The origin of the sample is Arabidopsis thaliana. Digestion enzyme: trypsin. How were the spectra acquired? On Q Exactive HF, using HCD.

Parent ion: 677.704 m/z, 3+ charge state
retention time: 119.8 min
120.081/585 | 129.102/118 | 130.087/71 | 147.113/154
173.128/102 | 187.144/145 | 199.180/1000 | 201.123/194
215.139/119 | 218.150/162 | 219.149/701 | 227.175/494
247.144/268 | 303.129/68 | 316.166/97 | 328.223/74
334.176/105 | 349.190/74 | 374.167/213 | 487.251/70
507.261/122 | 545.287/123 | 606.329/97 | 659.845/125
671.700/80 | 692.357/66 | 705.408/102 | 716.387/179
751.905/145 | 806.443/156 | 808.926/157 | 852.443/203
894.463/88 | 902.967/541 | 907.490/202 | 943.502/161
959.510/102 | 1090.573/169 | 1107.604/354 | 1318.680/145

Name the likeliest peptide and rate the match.
ILTSNAIDIFHTVVSAMAK
Certainty: 0.99
Other contenders: -

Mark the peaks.
immonium F 120.081
y1-H2O 129.102
y1-NH3 130.087
y1 147.113
LT-CO internal 187.144
a2 199.180
y2-NH3 201.123
LT internal 215.139
y2 218.150
b2 227.175
TSN internal 303.129
b3 328.223
y3 349.190
TSNA internal 374.167
y5 507.261
y6 606.329
y12 2+ 659.845
parent-H2O 3+ 671.700
y13 2+ 716.387
y14 2+ 751.905
y8 806.443
y15 2+ 808.926
y16 2+ 852.443
y17 2+ 902.967
y9 943.502
y18 2+ 959.510
y10 1090.573
y12 1318.680

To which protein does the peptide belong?
Pectinesterase 5 (PME5, Q5MFV8), residues 178 to 196 (not unique: other genes encoding it, 2).

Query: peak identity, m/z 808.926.
m/z 808.926 is identified as y15 2+, representing the last 15 residues (NAIDIFHTVVSAMAK), charge 2+.

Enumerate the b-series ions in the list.
b2 and b3.